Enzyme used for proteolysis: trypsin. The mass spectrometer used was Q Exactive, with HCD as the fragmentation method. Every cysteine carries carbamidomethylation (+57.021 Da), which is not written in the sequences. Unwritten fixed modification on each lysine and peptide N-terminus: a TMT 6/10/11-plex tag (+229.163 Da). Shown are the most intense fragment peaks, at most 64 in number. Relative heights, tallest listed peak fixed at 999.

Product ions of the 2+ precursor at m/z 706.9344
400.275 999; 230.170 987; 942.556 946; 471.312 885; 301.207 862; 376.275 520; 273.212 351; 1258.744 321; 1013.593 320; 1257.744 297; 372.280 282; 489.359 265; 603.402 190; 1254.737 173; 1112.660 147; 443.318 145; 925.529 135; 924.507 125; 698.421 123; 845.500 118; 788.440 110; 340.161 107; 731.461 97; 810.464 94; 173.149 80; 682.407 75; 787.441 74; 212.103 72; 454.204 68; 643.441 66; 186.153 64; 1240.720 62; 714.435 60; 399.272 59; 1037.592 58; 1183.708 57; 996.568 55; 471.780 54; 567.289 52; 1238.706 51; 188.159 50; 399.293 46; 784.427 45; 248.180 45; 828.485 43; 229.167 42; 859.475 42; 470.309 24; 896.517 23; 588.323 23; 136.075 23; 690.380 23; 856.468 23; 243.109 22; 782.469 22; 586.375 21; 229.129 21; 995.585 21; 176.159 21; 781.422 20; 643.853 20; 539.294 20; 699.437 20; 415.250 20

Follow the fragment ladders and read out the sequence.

Precursor m/z = 706.9344, charge = 2+, neutral mass = 1411.854 Da.

Starting from water plus a proton (19.018), the y series reads from the C-terminus:
y1 376.275: +357.257 = K(+229.16)
y2 489.359: +113.084 = L/I
y3 603.402: +114.043 = N
y4 731.461: +128.059 = Q
y5 845.500: +114.039 = N
y6 942.556: +97.056 = P
y7 1013.593: +71.037 = A
y8 1112.660: +99.067 = V
From the final y ion to the whole peptide (MH+): 300.20 = A with the terminal +229.16

The b ions, taken from the N-terminus, build up from a proton (1.007):
b1 301.207: +300.200 = A with the terminal +229.16
b2 400.275: +99.068 = V
b3 471.312: +71.037 = A
b5 682.407: +211.095 = possibly N + P (order not shown)
b6 810.464: +128.057 = Q
b7 924.507: +114.043 = N
b8 1037.592: +113.085 = L/I
Last b -> MH+ - H2O (whole peptide): 357.26 = K(+229.16)

Match = AVAPNQNLK, mass (calc.) = 1411.855 Da. The ladders do not distinguish L from I.

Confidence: very strong
Labelled peaks:
- 376.275: y1
- 489.359: y2
- 603.402: y3
- 731.461: y4
- 845.500: y5
- 942.556: y6
- 471.780: y6^2+
- 1013.593: y7
- 1112.660: y8
- 301.207: b1
- 400.275: b2
- 471.312: b3
- 682.407: b5
- 810.464: b6
- 924.507: b7
- 1037.592: b8
- 586.375: y3-NH3
- 714.435: y4-NH3
- 925.529: y6-NH3
- 996.568: y7-NH3
- 273.212: a1
- 372.280: a2
- 443.318: a3
- 782.469: a6
- 896.517: a7
- 698.421: parent-NH3^2+
- 212.103: internal PN
- 243.109: internal NQ
- 340.161: internal PNQ
- 454.204: internal PNQN
- 567.289: internal PNQNL
- 230.170: whole tag